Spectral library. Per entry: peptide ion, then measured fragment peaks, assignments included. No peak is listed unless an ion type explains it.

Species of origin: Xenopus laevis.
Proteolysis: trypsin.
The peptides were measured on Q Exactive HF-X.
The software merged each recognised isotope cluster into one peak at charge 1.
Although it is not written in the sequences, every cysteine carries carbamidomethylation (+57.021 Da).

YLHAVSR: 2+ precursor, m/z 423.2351
110.071: 27 <immonium H>
112.087: 2 <immonium R-NH3>
136.075: 27 <immonium Y>
158.092: 2 <y1-NH3+>
175.119: 7 <y1+>
181.108: 2 <int. HA-CO>
209.103: 6 <int. HA>
245.124: 4 <y2-NH3+>
249.159: 15 <a2+>
251.150: 3 <int. LH>
262.150: 34 <y2+>
361.218: 9 <y3+>
396.203: 2 <b3-H2O+>
432.256: 39 <y4+>
569.314: 100 <y5+>
682.399: 8 <y6+>
P(correct): 0.99